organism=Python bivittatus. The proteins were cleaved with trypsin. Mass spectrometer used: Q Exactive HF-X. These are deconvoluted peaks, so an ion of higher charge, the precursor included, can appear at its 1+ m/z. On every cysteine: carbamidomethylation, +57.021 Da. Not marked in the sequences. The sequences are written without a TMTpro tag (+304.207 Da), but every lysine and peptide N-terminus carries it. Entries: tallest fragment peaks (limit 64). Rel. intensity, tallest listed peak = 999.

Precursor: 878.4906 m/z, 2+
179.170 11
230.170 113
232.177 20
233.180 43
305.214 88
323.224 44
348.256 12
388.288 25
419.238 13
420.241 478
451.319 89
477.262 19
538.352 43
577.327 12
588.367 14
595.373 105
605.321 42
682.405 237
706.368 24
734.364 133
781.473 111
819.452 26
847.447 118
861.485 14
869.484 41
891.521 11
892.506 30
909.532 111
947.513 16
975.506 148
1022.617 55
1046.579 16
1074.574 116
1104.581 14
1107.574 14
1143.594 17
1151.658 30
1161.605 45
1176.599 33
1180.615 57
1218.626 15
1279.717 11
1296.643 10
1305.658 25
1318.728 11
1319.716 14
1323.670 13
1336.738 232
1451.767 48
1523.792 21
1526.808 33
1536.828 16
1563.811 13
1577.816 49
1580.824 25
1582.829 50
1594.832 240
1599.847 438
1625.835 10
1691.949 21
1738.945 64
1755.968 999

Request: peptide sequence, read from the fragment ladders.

Precursor record: m/z 878.4906 | charge 2+ | neutral mass 1754.967 Da.

Stepping through the y ions from the C-terminus, beginning from water plus a proton (19.018):
y1 451.319: +432.301 = K(+304.21)
y2 538.352: +87.033 = S
y3 595.373: +57.021 = G
y4 682.405: +87.032 = S
y5 781.473: +99.068 = V
y6 909.532: +128.059 = Q
y7 1022.617: +113.085 = L/I
y8 1151.658: +129.041 = E
y9 1279.717: +128.059 = Q
y10 1336.738: +57.021 = G
End of the y ladder to MH+: 419.24 = a gap consistent with D, after taking off the terminal +304.21

Starting from a proton (1.007), the b series reads from the N-terminus:
b1 420.241: +419.234 = a gap consistent with D, after taking off the terminal +304.21
b2 477.262: +57.021 = G
b3 605.321: +128.059 = Q
b4 734.364: +129.043 = E
b5 847.447: +113.083 = L/I
b6 975.506: +128.059 = Q
b7 1074.574: +99.068 = V
b8 1161.605: +87.031 = S
b9 1218.626: +57.021 = G
b10 1305.658: +87.032 = S
Gap between the last b ion and the whole peptide (MH+, less water): 432.31 = K(+304.21)

Putting the steps together: [419.234 Da]GQELQVSGSK. This is not a full sequence. L is written for L/I.

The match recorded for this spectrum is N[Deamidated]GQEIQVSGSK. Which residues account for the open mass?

419.234 Da is [TMTpro]-N[Deamidated], whose residues add up to 419.234.
Calculated mass 1754.966 Da; observed 1754.967 Da.

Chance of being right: 0.99
Fragment ions: 1755.968 is prec, 420.241 is b1, 682.405 is y4, 1336.738 is y10, 975.506 is b6, 734.364 is b4, 847.447 is b5, 1074.574 is b7, 781.473 is y5, 909.532 is y6, 595.373 is y3, 451.319 is y1, 305.214 is tag ion, 1022.617 is y7, 1161.605 is b8, 538.352 is y2, 605.321 is b3, 869.484 is prec-H2O++, 892.506 is y6-NH3, 1151.658 is y8, 819.452 is a5, 1305.658 is b10, 706.368 is a4, 477.262 is b2, 1143.594 is b8-H2O, 947.513 is a6, 1046.579 is a7, 1218.626 is b9, 1319.716 is y10-NH3, 577.327 is a3, 891.521 is y6-H2O, 1318.728 is y10-H2O, 1279.717 is y9